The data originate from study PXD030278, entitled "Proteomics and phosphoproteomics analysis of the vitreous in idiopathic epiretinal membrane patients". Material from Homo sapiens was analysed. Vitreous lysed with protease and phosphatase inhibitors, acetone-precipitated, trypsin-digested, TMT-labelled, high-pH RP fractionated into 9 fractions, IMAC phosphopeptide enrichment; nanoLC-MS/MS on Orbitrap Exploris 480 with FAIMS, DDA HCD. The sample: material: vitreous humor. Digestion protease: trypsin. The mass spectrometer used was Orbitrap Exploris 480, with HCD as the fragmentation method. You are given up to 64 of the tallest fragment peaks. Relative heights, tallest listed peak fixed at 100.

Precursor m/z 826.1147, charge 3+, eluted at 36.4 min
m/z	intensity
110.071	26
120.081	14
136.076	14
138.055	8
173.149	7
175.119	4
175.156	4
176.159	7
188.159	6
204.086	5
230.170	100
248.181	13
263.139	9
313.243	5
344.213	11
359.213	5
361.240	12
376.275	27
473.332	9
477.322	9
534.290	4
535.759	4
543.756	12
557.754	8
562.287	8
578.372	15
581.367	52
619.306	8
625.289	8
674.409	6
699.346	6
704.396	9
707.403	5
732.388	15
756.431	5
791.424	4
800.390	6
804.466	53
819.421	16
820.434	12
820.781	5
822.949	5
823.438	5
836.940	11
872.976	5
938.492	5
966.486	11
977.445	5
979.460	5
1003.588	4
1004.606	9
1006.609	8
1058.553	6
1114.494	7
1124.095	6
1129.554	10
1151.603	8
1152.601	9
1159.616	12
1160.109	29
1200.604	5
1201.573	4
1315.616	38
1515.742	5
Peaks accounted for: 376.275 y1, 477.322 y2, 578.372 y3, 804.466 y5, 581.367 y6^2+, 872.976 y11^2+, 344.213 b1, 562.287 b2, 619.306 b3, 732.388 b4, 819.421 b5, 966.486 b6, 1129.554 b7, 1315.616 b9, 836.940 b10^2+, 1058.553 y14-17^2+, 534.290 a2, 704.396 a4, 791.424 a5, 938.492 a6, 820.434 parent-17^3+, 120.081 imm F, 136.076 imm Y, 230.170 cleaved tag
Suggested sequence: (+229.16)-NW(+31.99)GLSFYADK(+229.16)PETTK(+229.16) [0.90]
Mods: a TMT 6/10/11-plex tag on the N-terminus, dioxidation on W2, a TMT 6/10/11-plex tag on K10 and a TMT 6/10/11-plex tag on K15; Molecular formula: C105[13C]12H177N22[15N]3O33; Explained intensity: 60%; Backbone bonds with an ion: 12 of 14; Protein: Alpha-1-acid glycoprotein 2 (ORM2, P19652); Position in protein: 139-153; Organism: Homo sapiens; Observed mass: 2475.322 Da; Residues whose order the peaks leave open: A8-D9, P11-E12